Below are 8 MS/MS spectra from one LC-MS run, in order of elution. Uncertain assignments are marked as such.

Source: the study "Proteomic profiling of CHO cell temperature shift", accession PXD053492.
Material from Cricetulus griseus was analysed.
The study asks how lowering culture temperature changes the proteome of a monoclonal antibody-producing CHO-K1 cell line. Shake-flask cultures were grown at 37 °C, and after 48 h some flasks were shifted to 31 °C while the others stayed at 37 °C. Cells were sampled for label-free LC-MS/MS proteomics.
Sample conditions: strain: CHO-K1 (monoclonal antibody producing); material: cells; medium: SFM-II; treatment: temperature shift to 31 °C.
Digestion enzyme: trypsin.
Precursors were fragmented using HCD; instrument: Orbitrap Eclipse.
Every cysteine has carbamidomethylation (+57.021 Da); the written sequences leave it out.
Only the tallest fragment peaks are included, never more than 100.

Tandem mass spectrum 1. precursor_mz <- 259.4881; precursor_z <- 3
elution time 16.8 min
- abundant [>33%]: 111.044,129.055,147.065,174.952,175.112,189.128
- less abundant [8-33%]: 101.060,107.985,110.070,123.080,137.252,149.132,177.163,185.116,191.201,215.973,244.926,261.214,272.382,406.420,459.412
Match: RGPPPPR (60%)
Neutral mass: 775.442 Da
Fragment ions: 185.116 (y3++)

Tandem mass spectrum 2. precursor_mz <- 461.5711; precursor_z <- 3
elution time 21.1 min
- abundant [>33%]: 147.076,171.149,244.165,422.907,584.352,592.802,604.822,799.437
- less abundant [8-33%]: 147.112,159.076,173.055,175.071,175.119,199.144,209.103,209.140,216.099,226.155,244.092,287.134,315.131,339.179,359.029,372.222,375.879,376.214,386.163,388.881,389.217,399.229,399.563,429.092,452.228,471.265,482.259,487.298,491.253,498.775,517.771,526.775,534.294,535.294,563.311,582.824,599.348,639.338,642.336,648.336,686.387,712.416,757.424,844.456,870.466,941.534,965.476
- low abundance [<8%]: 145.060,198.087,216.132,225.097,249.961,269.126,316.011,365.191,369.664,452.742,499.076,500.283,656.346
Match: SSGVAHSASVQGAPK (99%)
Calculated monoisotopic mass: 1381.6950 Da | Bond coverage: 12 of 14 | Neutral mass: 1381.691 Da
Fragment ions: 147.076 (a2), 147.112 (y1), 175.071 (b2), 226.155 (y2-H2O), 244.165 (y2), 365.191 (int(GVAH)), 372.222 (y4), 482.259 (y10-H2O++), 491.253 (y10++), 500.283 (y5), 517.771 (y11-H2O++), 526.775 (y11++), 599.348 (y6), 604.822 (y13++), 639.338 (y14-H2O++), 648.336 (y14++), 686.387 (y7), 757.424 (y8), 844.456 (y9)

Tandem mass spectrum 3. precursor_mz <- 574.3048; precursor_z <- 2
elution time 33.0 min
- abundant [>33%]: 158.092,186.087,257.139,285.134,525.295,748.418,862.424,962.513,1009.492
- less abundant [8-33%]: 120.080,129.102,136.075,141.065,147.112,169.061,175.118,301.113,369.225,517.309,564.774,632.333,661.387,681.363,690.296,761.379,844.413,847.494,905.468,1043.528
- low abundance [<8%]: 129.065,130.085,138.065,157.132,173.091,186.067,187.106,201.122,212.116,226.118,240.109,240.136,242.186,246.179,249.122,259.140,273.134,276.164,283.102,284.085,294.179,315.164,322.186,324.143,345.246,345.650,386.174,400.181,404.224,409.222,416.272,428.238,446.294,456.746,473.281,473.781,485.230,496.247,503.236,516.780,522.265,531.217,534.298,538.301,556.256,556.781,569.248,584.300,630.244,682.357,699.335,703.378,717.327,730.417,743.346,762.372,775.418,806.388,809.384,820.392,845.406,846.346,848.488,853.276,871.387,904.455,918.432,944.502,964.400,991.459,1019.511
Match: NADVSSQTVVK (90%)
Calculated monoisotopic mass: 1146.5881 Da | Bond coverage: 8 of 10 | Neutral mass: 1146.595 Da
Fragment ions: 129.102 (y1-H2O), 130.085 (y1-NH3), 147.112 (y1), 158.092 (a2), 169.061 (b2-NH3), 186.087 (b2), 246.179 (y2), 283.102 (b3-H2O), 284.085 (b3-NH3), 301.113 (b3), 345.246 (y3), 400.181 (b4), 446.294 (y4), 661.387 (y6), 748.418 (y7), 944.502 (y9-H2O), 962.513 (y9)
Apparently also in the isolation window: HFTEDIQTR (2+, m/z 573.78): 175.118 (y1), 276.164 (y2), 285.134 (b2), 404.224 (y3), 517.309 (y4), 632.333 (y5), 761.379 (y6), 862.424 (y7), 871.387 (b7), 1009.492 (y8)

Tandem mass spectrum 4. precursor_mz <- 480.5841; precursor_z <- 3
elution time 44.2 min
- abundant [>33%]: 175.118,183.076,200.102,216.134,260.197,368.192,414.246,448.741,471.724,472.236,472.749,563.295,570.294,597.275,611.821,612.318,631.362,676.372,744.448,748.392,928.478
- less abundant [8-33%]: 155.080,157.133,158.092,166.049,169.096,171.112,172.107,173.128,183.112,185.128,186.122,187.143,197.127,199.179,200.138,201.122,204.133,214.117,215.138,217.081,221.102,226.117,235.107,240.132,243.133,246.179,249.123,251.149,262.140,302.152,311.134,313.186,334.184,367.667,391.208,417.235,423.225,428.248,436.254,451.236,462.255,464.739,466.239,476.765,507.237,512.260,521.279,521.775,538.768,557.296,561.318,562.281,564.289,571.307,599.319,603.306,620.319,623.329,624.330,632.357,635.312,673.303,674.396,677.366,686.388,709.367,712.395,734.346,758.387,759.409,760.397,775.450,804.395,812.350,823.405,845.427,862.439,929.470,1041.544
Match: AQQALSELHTVDK (99%)
Calculated monoisotopic mass: 1438.7416 Da | Bond coverage: 7 of 12 | Neutral mass: 1438.730 Da
Fragment ions: 172.107 (a2), 183.076 (b2-NH3), 200.102 (b2), 262.140 (y2), 311.134 (b3-NH3), 462.255 (y4), 464.739 (y8++), 521.279 (y9++), 521.775 (y9++ M+1), 599.319 (b6), 611.821 (y11-H2O++), 612.318 (y11-NH3++), 712.395 (y6), 928.478 (y8), 1041.544 (y9)

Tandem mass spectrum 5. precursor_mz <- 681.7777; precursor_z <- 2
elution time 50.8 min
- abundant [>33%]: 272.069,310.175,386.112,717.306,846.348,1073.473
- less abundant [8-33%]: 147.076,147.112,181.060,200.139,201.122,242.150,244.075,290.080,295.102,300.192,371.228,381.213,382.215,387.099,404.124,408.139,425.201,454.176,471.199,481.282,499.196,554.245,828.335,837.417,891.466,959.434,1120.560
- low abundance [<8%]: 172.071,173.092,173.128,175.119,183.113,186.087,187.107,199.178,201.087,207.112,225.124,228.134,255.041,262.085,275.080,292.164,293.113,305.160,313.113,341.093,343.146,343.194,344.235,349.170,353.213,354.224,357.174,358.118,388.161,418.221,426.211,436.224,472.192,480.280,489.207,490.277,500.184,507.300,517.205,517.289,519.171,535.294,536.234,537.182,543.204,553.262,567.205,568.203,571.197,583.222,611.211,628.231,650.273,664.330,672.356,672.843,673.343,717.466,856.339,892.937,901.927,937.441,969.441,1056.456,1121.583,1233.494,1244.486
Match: ECNIEYEDYK (99%)
Calculated monoisotopic mass: 1361.5445 Da | Bond coverage: 9 of 9 | Neutral mass: 1361.541 Da
Fragment ions: 147.112 (y1), 200.139 (int(NI-CO)), 228.134 (int(NI)), 262.085 (a2), 272.069 (b2-H2O), 275.080 (int(CN)), 290.080 (b2), 292.164 (y2-H2O), 293.113 (int(EY)), 310.175 (y2), 357.174 (int(NIE)), 386.112 (b3-H2O), 387.099 (b3-NH3), 388.161 (int(CNI)), 404.124 (b3), 408.139 (int(YED)), 425.201 (y3), 489.207 (a4), 499.196 (b4-H2O), 500.184 (b4-NH3), 517.205 (b4), 536.234 (y4-H2O), 537.182 (int(EYED)), 554.245 (y4), 571.197 (int(YEDY)), 628.231 (b5-H2O), 717.306 (y5), 828.335 (y6-H2O), 846.348 (y6), 959.434 (y7), 1056.456 (y8-NH3), 1073.473 (y8), 1233.494 (y9)

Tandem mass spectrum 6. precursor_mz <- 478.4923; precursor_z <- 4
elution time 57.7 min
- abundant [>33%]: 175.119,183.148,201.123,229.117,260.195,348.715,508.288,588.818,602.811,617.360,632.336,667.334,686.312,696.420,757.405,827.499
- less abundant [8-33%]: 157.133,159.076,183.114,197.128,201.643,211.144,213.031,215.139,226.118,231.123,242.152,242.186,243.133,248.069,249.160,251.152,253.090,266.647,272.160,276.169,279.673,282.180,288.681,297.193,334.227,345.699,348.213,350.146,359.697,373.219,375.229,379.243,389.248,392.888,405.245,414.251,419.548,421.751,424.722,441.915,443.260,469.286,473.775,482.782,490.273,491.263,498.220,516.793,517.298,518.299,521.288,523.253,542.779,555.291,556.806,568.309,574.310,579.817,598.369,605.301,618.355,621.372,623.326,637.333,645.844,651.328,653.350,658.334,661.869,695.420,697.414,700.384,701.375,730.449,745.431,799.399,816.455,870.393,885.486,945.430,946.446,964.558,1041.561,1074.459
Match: SCFGHPLAPQALDDVKR (90%)
Calculated monoisotopic mass: 1909.9469 Da | Bond coverage: 8 of 16 | Neutral mass: 1909.940 Da
Fragment ions: 175.119 (y1), 201.643 (y3++), 248.069 (b2), 521.288 (y9++), 556.806 (y10++), 632.336 (y5), 661.869 (y12++), 816.455 (y7), 870.393 (b8), 1041.561 (y9)
Apparently also in the isolation window: KHLEINPDHPIVETLR (4+, m/z 478.52): 379.243 (b3), 389.248 (y3), 508.288 (b4), 617.360 (y5), 621.372 (b5), 730.449 (y6), 827.499 (y7), 964.558 (y8)

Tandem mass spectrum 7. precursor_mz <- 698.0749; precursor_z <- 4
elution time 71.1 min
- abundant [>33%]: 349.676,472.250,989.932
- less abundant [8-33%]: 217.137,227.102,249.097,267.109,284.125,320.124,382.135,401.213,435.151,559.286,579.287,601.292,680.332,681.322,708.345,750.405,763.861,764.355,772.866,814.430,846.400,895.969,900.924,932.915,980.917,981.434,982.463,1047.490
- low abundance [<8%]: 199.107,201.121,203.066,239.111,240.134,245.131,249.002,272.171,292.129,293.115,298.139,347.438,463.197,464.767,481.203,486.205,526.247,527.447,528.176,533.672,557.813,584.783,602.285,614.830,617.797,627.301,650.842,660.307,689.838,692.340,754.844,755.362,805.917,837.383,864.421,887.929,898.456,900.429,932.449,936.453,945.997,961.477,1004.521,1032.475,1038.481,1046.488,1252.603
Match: EHDVKKEDGTLYEFGDDIPEAPER (99%)
Calculated monoisotopic mass: 2788.2828 Da | Bond coverage: 13 of 23 | Neutral mass: 2788.270 Da
Fragment ions: 199.107 (int(PE-CO)), 227.102 (int(PE)), 239.111 (a2), 249.097 (b2-H2O), 267.109 (b2), 293.115 (int(YE)), 298.139 (int(PEA)), 320.124 (int(FGD)), 349.676 (y6++), 382.135 (b3), 401.213 (y3), 435.151 (int(FGDD)), 463.197 (b4-H2O), 472.250 (y4), 481.203 (b4), 601.292 (y5), 617.797 (b11-H2O++), 680.332 (y6-H2O), 681.322 (y6-NH3), 708.345 (b12++), 763.861 (b13-H2O++), 764.355 (b13-NH3++), 772.866 (b13++), 837.383 (b14-H2O++), 846.400 (b14++), 980.917 (b17-H2O++), 981.434 (b17-NH3++), 989.932 (b17++), 1038.481 (b9), 1046.488 (b18++), 1252.603 (b11)

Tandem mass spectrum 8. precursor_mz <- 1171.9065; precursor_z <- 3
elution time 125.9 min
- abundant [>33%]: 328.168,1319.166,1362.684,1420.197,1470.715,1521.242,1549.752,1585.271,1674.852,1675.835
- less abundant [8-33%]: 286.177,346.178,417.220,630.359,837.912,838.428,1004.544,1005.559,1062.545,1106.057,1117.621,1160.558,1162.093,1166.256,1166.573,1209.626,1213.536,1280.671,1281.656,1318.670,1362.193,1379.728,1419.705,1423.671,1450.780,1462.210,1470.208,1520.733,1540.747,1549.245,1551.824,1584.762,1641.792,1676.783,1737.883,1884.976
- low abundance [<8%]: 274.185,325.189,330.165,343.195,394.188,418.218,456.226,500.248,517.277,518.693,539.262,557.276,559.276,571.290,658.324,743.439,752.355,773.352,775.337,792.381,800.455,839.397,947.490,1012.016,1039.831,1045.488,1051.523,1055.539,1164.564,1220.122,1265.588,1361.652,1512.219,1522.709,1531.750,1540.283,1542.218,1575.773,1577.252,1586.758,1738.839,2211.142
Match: MTIAGTTDSPTDITSHPIPSEEDINFILNEVR (99%)
Calculated monoisotopic mass: 3512.6981 Da | Bond coverage: 16 of 31 | Neutral mass: 3512.698 Da
Fragment ions: 274.185 (y2), 286.177 (int(TIA)), 328.168 (b3-H2O), 330.165 (int(TDI)), 343.195 (int(TIAG)), 346.178 (b3), 417.220 (b4), 456.226 (b5-H2O), 500.248 (y4-NH3), 517.277 (y4), 557.276 (b6-H2O), 630.359 (y5), 658.324 (b7-H2O), 743.439 (y6), 773.352 (b8-H2O), 837.912 (y14++), 1004.544 (y8), 1117.621 (y9), 1162.093 (y20++), 1318.670 (y23++), 1319.166 (y23++ M+1), 1362.193 (y24++), 1362.684 (y24++ M+1), 1419.705 (y25++), 1420.197 (y25++ M+1), 1470.208 (y26++), 1512.219 (y27-NH3++), 1520.733 (y27++), 1521.242 (y27++ M+1), 1540.747 (y28-NH3++), 1549.245 (y28++), 1575.773 (y29-H2O++), 1584.762 (y29++), 1585.271 (y29++ M+1), 1674.852 (y14), 1884.976 (y16)